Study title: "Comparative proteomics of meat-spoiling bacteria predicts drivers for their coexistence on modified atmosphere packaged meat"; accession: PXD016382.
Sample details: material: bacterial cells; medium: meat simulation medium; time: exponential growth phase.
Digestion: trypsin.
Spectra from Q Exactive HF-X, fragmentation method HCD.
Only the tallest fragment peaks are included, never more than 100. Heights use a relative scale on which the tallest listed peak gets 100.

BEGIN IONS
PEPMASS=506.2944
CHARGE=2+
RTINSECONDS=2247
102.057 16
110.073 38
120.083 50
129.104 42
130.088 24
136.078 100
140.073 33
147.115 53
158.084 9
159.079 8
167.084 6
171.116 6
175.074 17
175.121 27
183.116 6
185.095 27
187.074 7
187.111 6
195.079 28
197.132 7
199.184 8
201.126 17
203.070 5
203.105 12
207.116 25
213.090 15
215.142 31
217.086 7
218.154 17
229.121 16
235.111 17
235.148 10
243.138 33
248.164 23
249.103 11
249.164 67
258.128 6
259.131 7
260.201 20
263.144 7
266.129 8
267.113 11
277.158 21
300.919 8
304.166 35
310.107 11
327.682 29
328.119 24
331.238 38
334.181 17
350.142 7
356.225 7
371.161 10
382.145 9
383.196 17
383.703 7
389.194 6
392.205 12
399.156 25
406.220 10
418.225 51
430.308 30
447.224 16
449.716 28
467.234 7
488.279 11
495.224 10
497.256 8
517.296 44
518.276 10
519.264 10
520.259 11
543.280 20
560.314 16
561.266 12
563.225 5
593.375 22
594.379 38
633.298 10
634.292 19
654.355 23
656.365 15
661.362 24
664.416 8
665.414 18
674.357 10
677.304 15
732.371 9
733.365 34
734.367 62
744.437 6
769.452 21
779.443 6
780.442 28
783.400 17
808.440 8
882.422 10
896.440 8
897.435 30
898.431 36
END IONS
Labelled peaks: 147.115: y1+ +K, 406.220: y3+ +QM, 543.280: y4+ +H, 656.365: y5+ +I, 769.452: y6+ +L, 243.138: b2+ +LE, 356.225: b3+ +L, 129.104: y1-H2O+, 130.088: y1-NH3+, 389.194: y3-NH3+, 215.142: a2+, 102.057: immonium E, 110.073: immonium H
Proposed peptides:
- LELIHQMK [probable, 90%]
PTMs: none; Calculated monoisotopic mass: 1010.5583 Da
Looks chimeric with: ETDAYVALK, charge 2, m/z 505.27; its peaks: 260.201: y2+, 331.238: y3+, 430.308: y4+, 593.375: y5+, 664.416: y6+, 779.443: y7+